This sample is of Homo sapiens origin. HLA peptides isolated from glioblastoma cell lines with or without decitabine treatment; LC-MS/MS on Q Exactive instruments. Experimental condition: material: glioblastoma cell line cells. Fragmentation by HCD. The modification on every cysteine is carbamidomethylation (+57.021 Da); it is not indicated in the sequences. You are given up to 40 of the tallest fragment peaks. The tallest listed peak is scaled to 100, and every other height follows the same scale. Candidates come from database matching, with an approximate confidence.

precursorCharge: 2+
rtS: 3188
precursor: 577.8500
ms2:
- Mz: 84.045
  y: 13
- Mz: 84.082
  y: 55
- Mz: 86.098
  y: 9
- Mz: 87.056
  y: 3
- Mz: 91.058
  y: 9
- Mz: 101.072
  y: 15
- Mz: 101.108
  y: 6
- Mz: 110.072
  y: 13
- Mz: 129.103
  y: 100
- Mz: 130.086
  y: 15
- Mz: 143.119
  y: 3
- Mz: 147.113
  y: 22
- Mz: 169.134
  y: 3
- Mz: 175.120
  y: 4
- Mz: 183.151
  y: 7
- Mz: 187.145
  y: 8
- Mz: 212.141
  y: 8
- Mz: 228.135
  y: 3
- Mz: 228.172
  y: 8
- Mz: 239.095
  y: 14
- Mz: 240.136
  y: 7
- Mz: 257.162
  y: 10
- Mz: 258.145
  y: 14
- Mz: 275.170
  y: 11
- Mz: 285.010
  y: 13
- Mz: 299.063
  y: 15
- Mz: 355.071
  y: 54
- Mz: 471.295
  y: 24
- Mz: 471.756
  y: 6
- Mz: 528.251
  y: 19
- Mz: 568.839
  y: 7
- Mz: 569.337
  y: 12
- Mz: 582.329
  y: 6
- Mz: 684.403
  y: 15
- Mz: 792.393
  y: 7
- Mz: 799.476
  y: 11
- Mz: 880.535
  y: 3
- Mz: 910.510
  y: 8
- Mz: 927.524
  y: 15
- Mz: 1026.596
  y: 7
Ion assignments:
  84.045 imm Q-17
  84.082 imm K-17
  101.072 imm Q
  101.108 a1
  129.103 y1-18
  130.086 y1-17
  147.113 y1
  228.172 b2
  257.162 y2-18
  258.145 y2-17
  275.170 y2
  471.295 y4
  568.839 p-18(2+)
  569.337 p-17(2+)
  582.329 y5-17
  684.403 b6
  799.476 y7
  880.535 b8
  910.510 y8-17
  927.524 y8
  1026.596 y9
Top hit: KVQTVQPVQK
ID confidence: secure
Lower-ranked matches: none found
PTMs: none; Chemical formula: C51H91N15O15; Precursor mass error: +3.1 ppm; Intensity explained: 65%; Protein match: Kinesin-like protein KIF24 (KIF24, Q5T7B8); Position in protein: 705-714; Observed mass: 1153.685 Da